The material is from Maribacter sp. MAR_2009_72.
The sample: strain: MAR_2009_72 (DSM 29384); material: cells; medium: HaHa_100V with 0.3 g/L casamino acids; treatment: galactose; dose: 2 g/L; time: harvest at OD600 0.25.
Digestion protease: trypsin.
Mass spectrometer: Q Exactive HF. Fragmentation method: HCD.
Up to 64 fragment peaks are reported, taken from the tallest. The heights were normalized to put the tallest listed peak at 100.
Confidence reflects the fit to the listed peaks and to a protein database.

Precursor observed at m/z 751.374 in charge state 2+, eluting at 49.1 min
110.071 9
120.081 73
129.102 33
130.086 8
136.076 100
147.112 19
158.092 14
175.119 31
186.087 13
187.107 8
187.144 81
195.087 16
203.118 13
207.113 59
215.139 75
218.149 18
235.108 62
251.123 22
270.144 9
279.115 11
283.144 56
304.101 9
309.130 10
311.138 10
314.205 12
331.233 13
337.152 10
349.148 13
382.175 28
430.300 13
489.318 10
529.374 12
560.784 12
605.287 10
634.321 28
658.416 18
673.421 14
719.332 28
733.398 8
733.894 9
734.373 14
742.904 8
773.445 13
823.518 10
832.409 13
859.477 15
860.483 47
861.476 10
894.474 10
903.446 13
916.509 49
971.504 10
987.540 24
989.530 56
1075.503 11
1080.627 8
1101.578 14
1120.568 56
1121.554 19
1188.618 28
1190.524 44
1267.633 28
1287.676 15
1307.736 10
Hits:
* AYFMESDEILRK: 0.99
Formula: C67H104N16O21S; Neutral mass: 1500.733 Da; Order not fixed by the main ion series: A1-Y2, I9-R11
Peak labels: 136.08 = immonium Y | 120.08 = immonium F | 235.11 = b2 | 207.11 = a2 | 1120.57 = y9 | 283.14 = int YF-28 | 989.53 = y8 | 860.48 = y7 | 129.10 = y1-18 | 1267.63 = y10 | 382.18 = b3 | 634.32 = y10(2+) | 251.12 = int FM-28 | 147.11 = y1 | 658.42 = y5 | 773.45 = y6 | 560.78 = y9(2+) | 529.37 = y4 | 279.12 = int FM | 311.14 = int YF | 971.50 = y8-18 | 130.09 = y1-17
Probably mixed in: TIVSNAGGEGSVVIAK/2 at m/z 751.41, with 215.14 = b2 | 218.15 = y2 | 314.21 = b3 | 331.23 = y3 | 430.30 = y4 | 673.42 = y7 | 916.51 = y10 | 987.54 = y11 | 1188.62 = y13